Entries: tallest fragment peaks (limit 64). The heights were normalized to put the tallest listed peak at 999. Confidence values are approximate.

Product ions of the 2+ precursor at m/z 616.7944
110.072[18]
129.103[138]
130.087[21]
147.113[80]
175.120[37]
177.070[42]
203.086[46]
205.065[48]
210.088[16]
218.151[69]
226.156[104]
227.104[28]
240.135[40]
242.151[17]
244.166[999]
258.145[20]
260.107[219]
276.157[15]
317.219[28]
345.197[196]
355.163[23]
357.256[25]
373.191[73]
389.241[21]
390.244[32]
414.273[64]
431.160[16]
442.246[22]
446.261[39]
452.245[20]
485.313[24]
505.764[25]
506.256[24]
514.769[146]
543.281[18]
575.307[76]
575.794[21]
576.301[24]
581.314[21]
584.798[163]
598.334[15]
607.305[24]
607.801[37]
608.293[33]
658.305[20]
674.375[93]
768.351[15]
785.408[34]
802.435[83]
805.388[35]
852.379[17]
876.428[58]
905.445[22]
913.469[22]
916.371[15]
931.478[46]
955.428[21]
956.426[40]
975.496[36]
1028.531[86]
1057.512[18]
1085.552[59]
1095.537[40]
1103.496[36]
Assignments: y(1) (147.113) | y(2) (218.151) | y(3) (317.219) | y(4) (446.261) | y(5) (575.307) | y(6) (674.375) | y(7) (802.435) | y(8) (931.478) | y(9) (1028.531) | y(9)++ (514.769) | y(10) (1085.552) | y(10)++ (543.281) | b(2) (205.065) | b(4) (431.160) | b(8) (916.371) | y(1)-H2O (129.103) | y(1)-NH3 (130.087) | y(7)-NH3 (785.408) | y(8)-H2O (913.469) | y(9)-H2O++ (505.764) | y(9)-NH3++ (506.256) | b(8)-CH4SO (852.379) | a(2) (177.070) | precursor-CH4SO++ (584.798) | int PEQ (355.163)
Sequence: M(ox)GPEQVEEVAK
Certainty: 0.90
Modifications: oxidation on M1; Elemental formula: C51H85N13O20S; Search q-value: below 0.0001; Protein: F420-dependent methylenetetrahydromethanopterin dehydrogenase (mtd, Q6M099); Position in protein: 43-53; Organism: Methanococcus maripaludis; Neutral mass: 1231.574 Da

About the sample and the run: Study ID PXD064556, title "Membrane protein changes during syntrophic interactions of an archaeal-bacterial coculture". Organisms in this study: Nitratidesulfovibrio vulgaris str. Hildenborough and Methanococcus maripaludis S2. The sample: material: whole cells; medium: CCMA medium, anaerobic, 37 °C; time: stationary phase. Protease used: trypsin. Instrument = Orbitrap Exploris 480; fragmentation = HCD.